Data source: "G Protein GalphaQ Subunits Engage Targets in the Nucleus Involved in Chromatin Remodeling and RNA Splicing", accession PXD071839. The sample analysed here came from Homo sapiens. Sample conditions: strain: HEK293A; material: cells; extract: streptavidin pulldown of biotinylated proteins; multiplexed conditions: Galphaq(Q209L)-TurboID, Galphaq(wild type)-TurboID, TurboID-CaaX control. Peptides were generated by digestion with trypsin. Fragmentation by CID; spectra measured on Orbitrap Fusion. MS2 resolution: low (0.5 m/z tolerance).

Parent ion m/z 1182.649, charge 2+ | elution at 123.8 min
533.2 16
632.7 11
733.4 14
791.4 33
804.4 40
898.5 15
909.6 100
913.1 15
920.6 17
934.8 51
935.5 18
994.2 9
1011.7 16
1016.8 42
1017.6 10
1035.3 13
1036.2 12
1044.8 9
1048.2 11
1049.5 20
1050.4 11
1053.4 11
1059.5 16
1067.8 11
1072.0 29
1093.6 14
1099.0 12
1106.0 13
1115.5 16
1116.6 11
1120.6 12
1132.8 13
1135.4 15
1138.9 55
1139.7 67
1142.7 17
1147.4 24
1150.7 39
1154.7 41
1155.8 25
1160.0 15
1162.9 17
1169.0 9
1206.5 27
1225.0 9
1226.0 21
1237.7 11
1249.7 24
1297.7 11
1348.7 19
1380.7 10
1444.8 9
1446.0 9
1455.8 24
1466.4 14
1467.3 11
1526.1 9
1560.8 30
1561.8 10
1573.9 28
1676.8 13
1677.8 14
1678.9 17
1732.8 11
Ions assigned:
- 1016.8: b_7
- 804.4: b_5
- 791.4: y_4
- 1560.8: y_11
- 1573.9: b_12
- 1249.7: y_8
- 1049.5: y_6
- 1348.7: y_9
- 920.6: y_5
- 533.2: b_2
- 733.4: b_4
- 1050.4: y_6 isotope
- 1297.7: b_10-H2O
- 1017.6: b_7 isotope
- 1561.8: y_11 isotope
- 1444.8: b_11
Matches:
1) [TMTpro]-IDVTAPDVSIEEPE[Carbamidomethyl]GK[TMTpro] - more likely than not, 70%